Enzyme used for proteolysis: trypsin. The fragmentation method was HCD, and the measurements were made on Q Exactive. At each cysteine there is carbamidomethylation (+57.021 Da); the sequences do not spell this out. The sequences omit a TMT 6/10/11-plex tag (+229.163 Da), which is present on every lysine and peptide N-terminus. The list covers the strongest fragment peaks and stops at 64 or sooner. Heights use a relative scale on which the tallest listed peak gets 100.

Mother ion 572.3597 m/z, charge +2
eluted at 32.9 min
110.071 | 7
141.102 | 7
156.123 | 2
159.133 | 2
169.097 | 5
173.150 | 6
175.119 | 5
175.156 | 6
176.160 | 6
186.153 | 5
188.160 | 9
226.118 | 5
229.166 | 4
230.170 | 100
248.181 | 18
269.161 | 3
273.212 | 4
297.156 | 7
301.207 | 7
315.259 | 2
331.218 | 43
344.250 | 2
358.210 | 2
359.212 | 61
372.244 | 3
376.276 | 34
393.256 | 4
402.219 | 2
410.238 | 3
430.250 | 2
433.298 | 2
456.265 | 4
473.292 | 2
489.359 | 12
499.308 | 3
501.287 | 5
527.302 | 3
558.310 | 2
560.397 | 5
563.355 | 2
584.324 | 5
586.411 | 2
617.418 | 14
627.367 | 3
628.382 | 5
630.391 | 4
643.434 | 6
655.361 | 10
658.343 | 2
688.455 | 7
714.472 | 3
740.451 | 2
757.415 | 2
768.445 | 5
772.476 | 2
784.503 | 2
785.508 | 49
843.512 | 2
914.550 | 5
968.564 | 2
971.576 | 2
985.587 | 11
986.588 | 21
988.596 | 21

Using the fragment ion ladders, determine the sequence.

The precursor ion at m/z 572.3597 carries charge 2+, so its neutral mass is 1142.705 Da.

y ladder as read from the C-terminus, with water plus a proton (19.018) as the base:
y1 376.276: +357.258 = K(+229.16)
y2 489.359: +113.083 = L/I
y3 560.397: +71.038 = A
y4 617.418: +57.021 = G
y5 688.455: +71.037 = A
y6 785.508: +97.053 = P
Delta mass, final y ion to intact peptide (MH+): 358.20 = E with the terminal +229.16

The b ions, taken from the N-terminus, build up from a proton (1.007):
b1 359.212: +358.205 = E with the terminal +229.16
b2 456.265: +97.053 = P
b3 527.302: +71.037 = A
b4 584.324: +57.022 = G
b5 655.361: +71.037 = A
b6 768.445: +113.084 = L/I
From the last b ion up to MH+ less water: 357.26 = K(+229.16)

The matched peptide is EPAGALK, calculated mass 1142.707 Da. Caveat: nothing in these steps tells L from I.

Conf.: very likely, 95%
What each peak is:
376.276 y1
489.359 y2
560.397 y3
617.418 y4
688.455 y5
785.508 y6
393.256 y6 2+
359.212 b1
456.265 b2
527.302 b3
584.324 b4
655.361 b5
768.445 b6
331.218 a1
499.308 a3
627.367 a5
740.451 a6
563.355 p-H2O 2+
141.102 internal PA-CO
169.097 internal PA
226.118 internal PAG
297.156 internal PAGA
410.238 internal PAGAL
230.170 tag ion
Probable co-eluting peptide: AAEGPLK [z=2] - b2 372.244, b3 501.287, b4 558.310, y3 586.411, y4 643.434, y5 772.476, y6 843.512